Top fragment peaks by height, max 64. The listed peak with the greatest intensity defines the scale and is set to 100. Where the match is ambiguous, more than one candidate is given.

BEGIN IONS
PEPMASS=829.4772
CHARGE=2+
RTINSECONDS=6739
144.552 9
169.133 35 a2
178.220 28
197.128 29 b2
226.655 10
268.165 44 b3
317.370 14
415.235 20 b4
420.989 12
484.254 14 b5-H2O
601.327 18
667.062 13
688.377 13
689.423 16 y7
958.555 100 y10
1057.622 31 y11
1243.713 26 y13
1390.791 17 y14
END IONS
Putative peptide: PVAFSVVPTAATAVSLK
Estimated probability: 0.90
PTMs: none
Molecular formula: C77H128N18O22
Monoisotopic mass: 1656.9451 Da
Precursor mass error: -3.1 ppm
Backbone bonds with an ion: 6 of 16
Residues whose order the peaks leave open: P1-V2, S5-V6, P8-A10, A11-K17

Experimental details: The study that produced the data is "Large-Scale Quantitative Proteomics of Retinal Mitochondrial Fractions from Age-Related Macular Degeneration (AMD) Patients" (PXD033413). This sample is of Homo sapiens origin. Sample conditions: material: retinal pigment epithelium, organelle-enriched fraction; clinical group: no AMD (Minnesota Grading System stage 1). enzyme=trypsin. The instrument in this experiment was Orbitrap Fusion Lumos.